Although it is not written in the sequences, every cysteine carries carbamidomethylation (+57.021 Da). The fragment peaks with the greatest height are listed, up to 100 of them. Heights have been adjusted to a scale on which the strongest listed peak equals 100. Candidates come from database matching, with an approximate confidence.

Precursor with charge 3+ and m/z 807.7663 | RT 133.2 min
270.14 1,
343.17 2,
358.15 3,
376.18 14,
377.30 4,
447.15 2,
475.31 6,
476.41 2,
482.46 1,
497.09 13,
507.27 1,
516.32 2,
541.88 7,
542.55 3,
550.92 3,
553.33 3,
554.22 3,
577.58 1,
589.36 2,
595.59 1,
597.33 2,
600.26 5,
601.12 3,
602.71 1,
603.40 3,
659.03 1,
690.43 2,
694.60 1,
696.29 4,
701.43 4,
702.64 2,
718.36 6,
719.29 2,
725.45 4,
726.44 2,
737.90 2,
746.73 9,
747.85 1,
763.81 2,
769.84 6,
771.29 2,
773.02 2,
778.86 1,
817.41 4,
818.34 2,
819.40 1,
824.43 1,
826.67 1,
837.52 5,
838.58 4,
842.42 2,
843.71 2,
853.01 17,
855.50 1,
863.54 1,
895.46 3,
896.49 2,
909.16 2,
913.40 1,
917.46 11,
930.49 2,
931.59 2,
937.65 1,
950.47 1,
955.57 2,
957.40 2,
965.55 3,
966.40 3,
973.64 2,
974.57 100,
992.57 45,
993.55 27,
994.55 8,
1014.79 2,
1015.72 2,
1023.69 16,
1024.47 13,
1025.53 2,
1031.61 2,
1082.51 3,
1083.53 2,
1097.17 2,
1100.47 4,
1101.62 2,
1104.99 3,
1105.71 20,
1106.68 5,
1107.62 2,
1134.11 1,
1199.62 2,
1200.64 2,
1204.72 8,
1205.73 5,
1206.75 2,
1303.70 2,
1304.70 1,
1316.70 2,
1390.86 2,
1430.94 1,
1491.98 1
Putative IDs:
#1 DPYVNEVLTSVVLPGLKFFFH (prob. 99%)
Mods: none
Elemental formula: C118H173N25O30
Calculated mass: 2420.2780 Da
Explained intensity: 45%
Cleavages seen: 13 of 20
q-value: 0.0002
Species: Schizosaccharomyces pombe
Matched peaks: 358.15 is b3-H2O, 376.18 is b3, 377.30 is b3 isotope, 475.31 is b4, 476.41 is b4 isotope, 497.09 is y8++, 550.92 is b10-H2O++, 553.33 is y9++, 597.33 is y4, 701.43 is b6-NH3, 718.36 is b6, 719.29 is b6 isotope, 725.45 is y5, 726.44 is y5 isotope, 746.73 is y13++, 817.41 is b7, 818.34 is b7 isotope, 895.46 is y7, 896.49 is y7 isotope, 917.46 is y16++, 992.57 is y8, 993.55 is y8 isotope, 1023.69 is y18++, 1105.71 is y9, 1106.68 is y9 isotope, 1199.62 is b11-H2O, 1200.64 is b11-H2O isotope, 1204.72 is y10, 1205.73 is y10 isotope, 1390.86 is y12

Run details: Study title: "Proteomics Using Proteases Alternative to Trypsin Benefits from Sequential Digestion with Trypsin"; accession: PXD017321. Species sampled: Schizosaccharomyces pombe OY26. Conditions of this sample: strain: oy26; material: whole cell lysate; extract: in-gel digest with AspN. Digestion was done with Asp-N. The mass spectrometer used was LTQ Orbitrap Elite, with CID as the fragmentation method. The fragment scans are low resolution (about ±0.5 m/z).